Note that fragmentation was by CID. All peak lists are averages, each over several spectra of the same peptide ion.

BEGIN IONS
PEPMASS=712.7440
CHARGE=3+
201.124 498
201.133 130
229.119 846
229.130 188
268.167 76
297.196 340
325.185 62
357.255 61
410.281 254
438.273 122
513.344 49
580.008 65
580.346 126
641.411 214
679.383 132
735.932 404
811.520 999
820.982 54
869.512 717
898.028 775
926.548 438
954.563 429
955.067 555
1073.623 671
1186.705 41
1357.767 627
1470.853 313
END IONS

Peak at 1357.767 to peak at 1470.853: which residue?
Subtraction gives 113.086, which matches the residue mass of leucine or isoleucine (L/I) (113.084).

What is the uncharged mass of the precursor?
2135.210 Da, which is the difference m/z − 1.00728 multiplied by 3.

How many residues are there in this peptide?
20 residues in total.

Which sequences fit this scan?
VELGPGILGNIFDGIQRPLK [99%]

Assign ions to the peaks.
357.255: y3 +PLK; 641.411: y5 +QR; 811.520: y7 +GI; 926.548: y8 +D; 1073.623: y9 +F; 1186.705: y10 +I; 1357.767: y12 +GN; 679.383: y12(2+); 1470.853: y13 +L; 735.932: y13(2+); 820.982: y15(2+) +GI; 869.512: y16(2+) +P; 898.028: y17(2+) +G; 954.563: y18(2+) +L; 229.119: b2 +VE; 201.124: a2; 268.167: internal LGP; 325.185: internal LGPG; 438.273: internal PGILG; 955.067: y18(2+) 13C

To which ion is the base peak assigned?
m/z 811.520 is labelled y7, which refers to the last 7 residues (GIQRPLK), charge 1+.

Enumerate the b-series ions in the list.
b2.

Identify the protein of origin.
V-type proton ATPase catalytic subunit A (P49087), residues 29 to 48.

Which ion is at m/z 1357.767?
That peak, m/z 1357.767, is y12: the last 12 residues (GNIFDGIQRPLK), charge 1+.